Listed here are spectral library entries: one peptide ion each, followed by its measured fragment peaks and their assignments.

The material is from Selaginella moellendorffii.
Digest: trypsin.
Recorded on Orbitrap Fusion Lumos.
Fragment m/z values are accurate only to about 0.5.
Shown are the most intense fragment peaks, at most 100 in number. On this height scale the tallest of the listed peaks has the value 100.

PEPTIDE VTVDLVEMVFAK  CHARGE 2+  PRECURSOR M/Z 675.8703
(365.4 37) "y3"
(411.4 12)
(505.4 11)
(507.2 17)
(510.4 31) "b5-H2O"
(528.4 24) "b5"
(547.7 18)
(552.5 16)
(556.6 19)
(568.7 14)
(572.9 25)
(576.1 27) "y10^2"
(583.3 14)
(591.5 12)
(595.2 57)
(595.9 13)
(603.8 16)
(607.8 13)
(608.4 14)
(609.4 33)
(610.5 17)
(618.8 19)
(620.5 19)
(621.3 18)
(626.7 20)
(627.6 33) "b6"
(628.4 28)
(630.1 22)
(631.3 19)
(632.6 15)
(640.6 18)
(643.0 22)
(644.3 23)
(645.5 12)
(646.3 31)
(649.6 22)
(653.3 32)
(654.4 19)
(655.3 18)
(657.5 68)
(658.4 50)
(659.1 28)
(660.1 21)
(661.8 15)
(663.5 43)
(664.4 58)
(665.4 30)
(666.2 49)
(666.9 100) "precursor-H2O^2"
(667.6 60)
(691.5 18)
(692.5 11)
(707.4 14)
(722.8 11)
(724.6 73) "y6"
(725.6 22) "y6 13C"
(731.2 13)
(773.1 12)
(778.5 16)
(779.7 14)
(780.5 15)
(796.8 13)
(798.7 11)
(805.5 13)
(809.6 14)
(818.7 12)
(822.9 14)
(823.6 74) "y7"
(824.6 28) "y7 13C"
(826.4 12)
(827.1 11)
(828.2 15)
(835.5 11)
(838.7 20)
(846.9 12)
(850.0 12)
(867.7 16)
(876.9 23)
(883.9 36)
(887.6 19) "b8"
(888.8 34)
(890.1 15)
(891.3 13)
(892.6 14)
(897.8 17)
(898.8 12)
(905.7 14)
(909.7 15)
(936.9 27)
(964.6 14)
(968.8 29)
(969.8 12)
(986.7 21) "b9"
(1051.8 57) "y9"
(1052.8 15) "y9 13C"
(1124.8 16)
(1133.7 23)
(1150.9 63) "y10"
(1151.9 19) "y10 13C"
(1188.9 16)
Estimated probability: 0.99

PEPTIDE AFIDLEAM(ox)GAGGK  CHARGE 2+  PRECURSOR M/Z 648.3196
(379.3 13)
(389.3 24) "y5"
(430.0 13)
(447.3 10)
(482.5 12)
(528.1 10)
(532.8 9)
(536.3 13)
(539.5 42) "y11^2"
(542.4 13)
(550.2 10)
(559.7 10)
(560.6 23) "b5"
(561.5 13)
(562.2 12)
(563.2 9)
(572.6 12)
(576.0 10)
(577.0 13)
(583.6 10)
(585.3 25)
(586.4 11)
(587.4 13)
(588.1 9)
(589.5 9)
(590.5 11)
(591.4 9)
(592.5 10)
(593.6 10)
(594.6 18)
(603.6 15)
(604.5 26)
(607.5 39) "y7"
(612.7 19)
(616.3 29)
(617.3 10)
(619.5 12)
(620.9 12)
(621.7 21)
(622.8 12)
(625.5 19)
(626.7 21)
(627.7 18)
(628.6 18)
(629.8 50)
(630.7 38)
(632.0 13)
(632.9 12)
(633.7 20)
(635.8 24)
(636.8 71)
(637.8 14)
(638.7 76)
(639.6 100) "precursor-H2O^2"
(675.7 16)
(687.8 10)
(689.4 22)
(692.5 15)
(703.6 28)
(704.7 13)
(713.6 9)
(721.1 12)
(727.0 12)
(730.3 12)
(736.6 48) "y8"
(737.5 13) "y8 13C"
(742.5 11)
(750.3 28)
(755.9 13)
(757.5 38)
(758.6 10)
(760.6 13) "b7"
(787.3 11)
(788.3 15)
(789.1 9)
(792.3 9)
(806.1 10)
(817.8 9)
(831.7 23)
(833.8 14)
(841.9 11)
(849.7 22) "y9"
(850.8 11) "y9 13C"
(906.7 12)
(907.6 18) "b8"
(947.2 12)
(964.6 43) "y10"
(965.6 22) "y10 13C"
(1000.9 11)
(1001.8 21)
(1002.7 14)
(1003.7 12)
(1017.9 14)
(1020.7 12)
(1021.7 11)
(1035.7 29) "b10"
(1036.8 13) "b10 13C"
(1054.9 10)
(1077.8 18) "y11"
(1092.8 12) "b11"
Estimated probability: 0.99